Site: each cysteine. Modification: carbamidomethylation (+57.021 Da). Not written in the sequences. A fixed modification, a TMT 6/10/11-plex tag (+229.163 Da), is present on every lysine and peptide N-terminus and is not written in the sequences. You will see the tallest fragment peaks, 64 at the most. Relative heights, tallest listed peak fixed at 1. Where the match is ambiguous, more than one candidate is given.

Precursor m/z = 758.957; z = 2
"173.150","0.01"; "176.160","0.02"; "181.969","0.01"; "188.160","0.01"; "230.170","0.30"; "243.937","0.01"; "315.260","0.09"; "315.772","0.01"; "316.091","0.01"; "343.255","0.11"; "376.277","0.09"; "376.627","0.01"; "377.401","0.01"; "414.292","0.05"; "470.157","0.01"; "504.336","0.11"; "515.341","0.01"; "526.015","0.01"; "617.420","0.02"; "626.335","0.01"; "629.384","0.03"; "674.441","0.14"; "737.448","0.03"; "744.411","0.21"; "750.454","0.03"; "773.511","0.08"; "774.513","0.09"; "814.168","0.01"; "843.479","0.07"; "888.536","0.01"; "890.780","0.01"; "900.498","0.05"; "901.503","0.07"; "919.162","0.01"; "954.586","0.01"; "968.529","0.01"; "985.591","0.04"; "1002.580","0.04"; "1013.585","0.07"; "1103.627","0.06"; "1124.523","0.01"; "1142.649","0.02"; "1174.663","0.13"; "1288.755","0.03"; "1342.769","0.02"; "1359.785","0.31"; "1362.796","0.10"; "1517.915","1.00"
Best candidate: IATNDVGIQK
Estimated probability: 0.99
Modifications: only the fixed ones
Monoisotopic mass: 1515.9026 Da
Intensity explained: 48%
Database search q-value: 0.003
From protein: Electron transfer flavoprotein-ubiquinone oxidoreductase, mitochondrial (Etfdh, Q921G7)
Species: Mus musculus
Observed mass: 1515.899 Da
Cleavage: one end was not made by the enzyme
Order taken from the database: none
Ion assignments:
* 230.170 = tag ion
* 744.411 = b5
* 674.441 = y4
* 1174.663 = y9
* 504.336 = y2
* 343.255 = b1
* 315.260 = a1
* 376.277 = y1
* 773.511 = y5
* 1013.585 = b8
* 843.479 = b6
* 1103.627 = y8
* 414.292 = b2
* 900.498 = b7
* 1002.580 = y7
* 985.591 = a8
* 750.454 = prec-17(2+)
* 629.384 = b4
* 617.420 = y3
* 888.536 = y6
* 515.341 = b3

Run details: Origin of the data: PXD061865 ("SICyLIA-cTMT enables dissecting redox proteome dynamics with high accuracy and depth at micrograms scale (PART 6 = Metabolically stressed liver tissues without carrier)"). Species of origin: Mus musculus. Recorded for this sample: strain: C57BL/6J background; material: liver; tmt channels: wild type and ob/ob mouse livers. The peptides come from proteins digested with trypsin. The peptides were measured on Orbitrap Fusion Lumos. Fragments with a clear isotope pattern were recalculated as singly charged ions.